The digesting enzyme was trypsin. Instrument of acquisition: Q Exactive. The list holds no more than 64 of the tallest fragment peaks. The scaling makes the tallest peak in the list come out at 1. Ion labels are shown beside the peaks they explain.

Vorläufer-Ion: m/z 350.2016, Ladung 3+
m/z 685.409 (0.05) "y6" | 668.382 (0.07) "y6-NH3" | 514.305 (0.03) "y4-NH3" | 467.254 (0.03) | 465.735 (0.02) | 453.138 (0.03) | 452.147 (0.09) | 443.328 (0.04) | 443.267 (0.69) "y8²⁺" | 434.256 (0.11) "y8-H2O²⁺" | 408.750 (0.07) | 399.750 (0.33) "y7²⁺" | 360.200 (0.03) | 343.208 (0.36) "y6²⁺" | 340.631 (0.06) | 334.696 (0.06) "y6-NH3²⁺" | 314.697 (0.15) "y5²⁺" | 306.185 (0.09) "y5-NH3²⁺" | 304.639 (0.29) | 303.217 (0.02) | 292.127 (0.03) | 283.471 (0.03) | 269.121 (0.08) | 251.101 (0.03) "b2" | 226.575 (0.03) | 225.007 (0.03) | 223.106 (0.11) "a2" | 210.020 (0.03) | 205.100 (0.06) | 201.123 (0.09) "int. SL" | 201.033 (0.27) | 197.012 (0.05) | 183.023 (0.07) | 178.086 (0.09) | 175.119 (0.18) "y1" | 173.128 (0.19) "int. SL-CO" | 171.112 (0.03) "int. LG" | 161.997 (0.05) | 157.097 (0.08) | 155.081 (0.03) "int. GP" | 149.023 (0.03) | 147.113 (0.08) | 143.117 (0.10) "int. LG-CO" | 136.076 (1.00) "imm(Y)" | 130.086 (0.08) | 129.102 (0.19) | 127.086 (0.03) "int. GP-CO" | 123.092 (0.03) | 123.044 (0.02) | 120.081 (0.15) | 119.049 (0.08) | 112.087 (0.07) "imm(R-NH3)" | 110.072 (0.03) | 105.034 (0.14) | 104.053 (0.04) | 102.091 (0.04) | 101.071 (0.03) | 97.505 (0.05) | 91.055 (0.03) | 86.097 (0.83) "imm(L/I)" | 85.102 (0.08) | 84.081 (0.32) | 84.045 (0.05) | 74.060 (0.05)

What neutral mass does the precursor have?
Take the m/z, subtract 1.00728, multiply what remains by 3, and you get 1047.583 Da.

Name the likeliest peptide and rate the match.
YSLGPSLRR [very high]

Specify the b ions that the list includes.
b2.

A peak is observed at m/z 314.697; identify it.
m/z 314.697 corresponds to y5²⁺, i.e. the last 5 residues (PSLRR), charge 2+.